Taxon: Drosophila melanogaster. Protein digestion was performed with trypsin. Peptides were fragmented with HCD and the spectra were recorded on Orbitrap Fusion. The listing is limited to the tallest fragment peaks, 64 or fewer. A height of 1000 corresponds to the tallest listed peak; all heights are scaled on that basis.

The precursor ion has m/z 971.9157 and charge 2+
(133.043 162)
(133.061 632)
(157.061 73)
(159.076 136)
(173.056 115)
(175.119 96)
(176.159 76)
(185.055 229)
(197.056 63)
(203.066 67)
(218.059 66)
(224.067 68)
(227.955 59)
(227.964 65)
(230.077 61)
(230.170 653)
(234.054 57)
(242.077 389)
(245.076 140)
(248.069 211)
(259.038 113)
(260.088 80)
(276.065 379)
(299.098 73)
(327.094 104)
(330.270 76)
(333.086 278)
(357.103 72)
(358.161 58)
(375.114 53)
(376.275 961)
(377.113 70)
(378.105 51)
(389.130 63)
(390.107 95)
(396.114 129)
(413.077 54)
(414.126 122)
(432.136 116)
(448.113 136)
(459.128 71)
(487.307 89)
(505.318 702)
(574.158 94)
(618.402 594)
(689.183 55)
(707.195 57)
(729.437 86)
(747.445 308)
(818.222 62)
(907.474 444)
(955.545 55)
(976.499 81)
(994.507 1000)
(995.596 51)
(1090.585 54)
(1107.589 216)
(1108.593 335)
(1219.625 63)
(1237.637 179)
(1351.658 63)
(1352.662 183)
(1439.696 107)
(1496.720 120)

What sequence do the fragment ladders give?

The 2+ precursor at m/z 971.9157 corresponds to a neutral mass of 1941.817 Da.

y series, C-terminal end first, starting from the mass of water plus a proton (19.018):
y1 376.275: +357.257 = K(+229.16)
y2 505.318: +129.043 = E
y3 618.402: +113.084 = L/I
y4 747.445: +129.043 = E
y5 907.474: +160.029 = C(+57.02)
y6 994.507: +87.033 = S
y7 1107.589: +113.082 = L/I
y9 1351.658: +244.069 = a gap that fits D + E, or M(+15.99) + P (order open)
From the final y ion to the full peptide (MH+): 591.17 = a gap that this step does not resolve

With a proton (1.007) as the starting point, the b ladder from the N-terminus reads:
b2 276.065: +275.058 = a gap that fits C(+57.02) + D (order open)
b3 333.086: +57.021 = G
b4 448.113: +115.027 = D
b? 707.195: +259.082 = a gap that fits C(+57.02) + V, or M + Q (order open)

Across the two ladders, b 448.113 to the complement of y 1351.658: 144.06 = a gap that fits G + S (order open)
Across the two ladders, b 707.195 to the complement of y 1351.658: 115.02 = D
Across the two ladders, b 707.195 to the complement of y 1107.589: 129.05 = E

Reading, N- to C-terminus: <275.058>GD<144.06>DELSC[Carbamidomethyl]ELEK[TMT6plex] (unresolved stretches are given as masses). L is written for L/I.

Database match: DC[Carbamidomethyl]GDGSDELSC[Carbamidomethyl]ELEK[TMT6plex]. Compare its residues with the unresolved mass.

275.058 Da is DC[Carbamidomethyl], whose residues add up to 275.058.
144.06 Da is GS, whose residues add up to 144.053.
Its calculated mass is 1941.813 Da, and the precursor gives 1941.817.

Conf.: almost certain, 99%
Fragment annotation:
  994.51 y6
  376.28 y1
  505.32 y2
  230.17 tag ion
  618.40 y3
  907.47 y5
  242.08 internal DGS-H2O
  276.07 b2
  747.45 y4
  333.09 b3
  185.06 internal SD-H2O
  1107.59 y7
  248.07 a2
  133.04 C(cam) immonium
  245.08 internal DE
  448.11 b4
  173.06 internal GD
  390.11 internal C[Carbamidomethyl]GDG
  574.16 b6-H2O
  487.31 y2-H2O
  729.44 y4-H2O
  976.50 y6-H2O
  260.09 internal DGS
  377.11 internal SC[Carbamidomethyl]E
  203.07 internal SD
  218.06 internal C[Carbamidomethyl]G
  389.13 internal GSDE
  1351.66 y9
  818.22 b8-H2O
  230.08 internal GDG
  358.16 internal DEL
  707.20 b7
  689.18 b7-H2O
  375.11 internal DGSD